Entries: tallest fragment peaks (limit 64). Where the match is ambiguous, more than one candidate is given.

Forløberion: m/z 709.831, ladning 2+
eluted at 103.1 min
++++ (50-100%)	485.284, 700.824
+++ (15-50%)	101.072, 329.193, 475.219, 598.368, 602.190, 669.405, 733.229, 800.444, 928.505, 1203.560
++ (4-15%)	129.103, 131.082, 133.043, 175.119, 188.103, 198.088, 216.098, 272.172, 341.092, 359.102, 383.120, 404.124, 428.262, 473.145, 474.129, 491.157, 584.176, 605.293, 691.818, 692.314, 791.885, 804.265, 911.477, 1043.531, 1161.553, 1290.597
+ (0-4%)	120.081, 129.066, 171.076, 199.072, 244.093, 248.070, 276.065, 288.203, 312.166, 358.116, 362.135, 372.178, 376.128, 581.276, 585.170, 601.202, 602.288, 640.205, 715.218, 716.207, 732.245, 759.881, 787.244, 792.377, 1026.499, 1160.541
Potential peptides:
1) QSC(cam)DQMAIGVGPR: 99%
Calculated mass: 1417.6442 Da
Intensity explained: 80%
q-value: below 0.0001
Precursor neutral mass: 1417.647 Da
Peak assignments: 175.119 -> y1 +R, 272.172 -> y2 +P, 329.193 -> y3 +G, 428.262 -> y4 +V, 485.284 -> y5 +G, 598.368 -> y6 +I, 669.405 -> y7 +A, 800.444 -> y8 +M, 928.505 -> y9 +Q, 1043.531 -> y10 +D, 1203.560 -> y11 +C(cam), 602.288 -> y11 2+, 1290.597 -> y12 +S, 216.098 -> b2 +QS, 376.128 -> b3 +C(cam), 491.157 -> b4 +D, 312.166 -> y3-NH3, 911.477 -> y9-NH3, 1026.499 -> y10-NH3, 198.088 -> b2-H2O, 199.072 -> b2-NH3, 358.116 -> b3-H2O, 359.102 -> b3-NH3, 473.145 -> b4-H2O, 474.129 -> b4-NH3, 601.202 -> b5-H2O, 602.190 -> b5-NH3, 732.245 -> b6-H2O, 733.229 -> b6-NH3, 804.265 -> b7-NH3, 101.072 -> a1, 188.103 -> a2, 700.824 -> precursor-H2O 2+, 244.093 -> int DQ, 248.070 -> int SC(cam), 276.065 -> int C(cam)D, 404.124 -> int C(cam)DQ, 133.043 -> immonium C(cam)

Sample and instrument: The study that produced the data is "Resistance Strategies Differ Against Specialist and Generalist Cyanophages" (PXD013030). The sample: organism: Synechococcus; treatment: cyanophage infection. Digest: trypsin. Fragmentation was carried out by HCD, with Q Exactive as the instrument.